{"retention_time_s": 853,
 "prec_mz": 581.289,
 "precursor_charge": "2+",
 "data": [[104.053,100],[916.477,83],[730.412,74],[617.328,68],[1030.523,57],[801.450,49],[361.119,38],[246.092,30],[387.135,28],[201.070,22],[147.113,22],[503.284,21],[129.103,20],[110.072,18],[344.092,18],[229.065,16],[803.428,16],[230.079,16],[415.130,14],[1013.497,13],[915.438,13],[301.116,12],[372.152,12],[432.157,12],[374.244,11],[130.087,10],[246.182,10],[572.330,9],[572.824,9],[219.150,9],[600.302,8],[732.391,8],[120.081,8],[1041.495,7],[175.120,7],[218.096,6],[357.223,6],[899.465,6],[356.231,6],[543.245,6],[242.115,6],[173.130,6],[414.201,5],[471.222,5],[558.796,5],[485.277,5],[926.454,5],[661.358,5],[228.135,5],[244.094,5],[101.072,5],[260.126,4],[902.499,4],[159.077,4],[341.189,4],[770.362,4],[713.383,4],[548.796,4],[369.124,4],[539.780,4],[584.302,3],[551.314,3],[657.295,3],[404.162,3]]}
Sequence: MNDALNEQVK
Match probability: 99%
Next best: nothing close
Modified residues: none
Elemental formula: C47H80N14O18S
Theoretical neutral mass: 1160.5496 Da
Bond coverage: 9 of 9
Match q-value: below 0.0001
From protein: Ferritin (DVU_1568, Q72BR6)
Observed mass: 1160.563 Da
Fragment assignments: 101.072 = Q immonium | 104.053 = M immonium | 129.103 = y1-H2O | 130.087 = y1-NH3 | 147.113 = y1 | 218.096 = a2 | 228.135 = int LN | 229.065 = b2-NH3 | 230.079 = int ND | 244.094 = int NE | 246.092 = b2 | 246.182 = y2 | 301.116 = int NDA | 344.092 = b3-NH3 | 356.231 = y3-H2O | 361.119 = b3 | 372.152 = int NEQ | 374.244 = y3 | 404.162 = a4 | 414.201 = int NDAL | 415.130 = b4-NH3 | 432.157 = b4 | 471.222 = int NEQV | 485.277 = y4-H2O | 503.284 = y4 | 600.302 = y5-NH3 | 617.328 = y5 | 713.383 = y6-NH3 | 730.412 = y6 | 801.450 = y7 | 916.477 = y8 | 1013.497 = y9-NH3 | 1030.523 = y9
Likely also present: SATVAASIEQGK [z=2] - 159.077 = b2 | 260.126 = b3 | 661.358 = y6 | 732.391 = y7 | 803.428 = y8 | 902.499 = y9

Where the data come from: The study covers Nitratidesulfovibrio vulgaris str. Hildenborough and Methanococcus maripaludis S2. Stationary-phase cells pelleted, washed, sonicated in Tris; 100 µg protein reduced, alkylated and trypsin-digested by protein aggregation capture; peptides analysed by EASY nanoLC1000 with Orbitrap Exploris 480 MS/MS, label-free. Sample conditions: material: whole cells; medium: CCMA medium, anaerobic, 37 °C; time: stationary phase. Enzymatic digestion was performed using trypsin. Acquired on Orbitrap Exploris 480 with HCD.